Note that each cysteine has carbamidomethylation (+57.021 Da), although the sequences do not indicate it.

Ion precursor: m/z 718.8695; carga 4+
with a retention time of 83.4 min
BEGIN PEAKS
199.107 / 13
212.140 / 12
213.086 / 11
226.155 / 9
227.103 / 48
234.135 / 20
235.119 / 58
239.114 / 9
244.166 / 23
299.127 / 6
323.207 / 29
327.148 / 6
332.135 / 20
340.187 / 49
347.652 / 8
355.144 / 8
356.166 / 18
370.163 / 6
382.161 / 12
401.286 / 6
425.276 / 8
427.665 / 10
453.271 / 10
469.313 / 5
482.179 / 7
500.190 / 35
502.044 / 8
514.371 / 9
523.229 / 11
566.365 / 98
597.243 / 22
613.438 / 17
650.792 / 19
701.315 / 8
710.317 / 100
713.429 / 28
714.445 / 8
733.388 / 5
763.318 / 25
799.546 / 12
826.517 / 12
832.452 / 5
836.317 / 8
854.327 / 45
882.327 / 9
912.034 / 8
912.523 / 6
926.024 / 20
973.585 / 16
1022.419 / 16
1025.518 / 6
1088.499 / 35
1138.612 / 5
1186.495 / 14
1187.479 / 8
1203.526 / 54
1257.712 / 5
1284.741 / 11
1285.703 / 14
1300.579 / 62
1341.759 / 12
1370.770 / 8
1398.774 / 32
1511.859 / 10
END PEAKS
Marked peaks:
mz,ion
244.166,y2
469.313,y4
566.365,y5
713.429,y6
826.517,y7
973.585,y8
1284.741,y11
1341.759,y12
1398.774,y13
1511.859,y14
926.024,y17^2
1138.612,y21^2
239.114,b2
500.190,b4
597.243,b5
299.127,b5^2
347.652,b6^2
854.327,b7
427.665,b7^2
1022.419,b9
226.155,y2-H2O
482.179,b4-H2O
836.317,b7-H2O
323.207,int PPK
340.187,int PEL
355.144,int CPP
453.271,int PELL
523.229,int PPCPA
Rank 1: THTCPPCPAPELLGGPS(fo)VFLFPPKPK
How sure: 85%
Other possibilities: something unlisted (confidence 15%)
Chemical formula: C133H202N32O35S2; Calculated mass: 2871.4452 Da; Precursor error: +1.3 ppm; Explained intensity: 45%; Backbone bonds with an ion: 16 of 25; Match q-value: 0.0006; Measured neutral mass: 2871.449 Da; Order taken from the database: T1-H2, T3-C4, P8-A9, P10-L12, P16-V18, P23-K24, P25-K26

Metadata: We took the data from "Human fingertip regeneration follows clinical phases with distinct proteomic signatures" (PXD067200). Biological source: Homo sapiens. Human fingertip amputations were treated with a silicone finger cap with a reservoir from which wound fluid was collected at regular intervals during regeneration. Wound fluid proteomes were profiled by gel-based LC-MS/MS to characterize four clinically defined regeneration phases (coagulation, hypergranulation, proliferation, epithelialization). Each wound fluid sample was separated on a gel and cut into several regions that were measured separately. Wound fluid proteins separated by gel; gel regions excised, reduced, alkylated, in-gel trypsin digested; retention time peptide standards spiked; nano-LC with trap column, 90 min gradient; Q Exactive HF data-dependent acquisition, label-free. Proteolysis: trypsin. The peptides were measured on Q Exactive HF.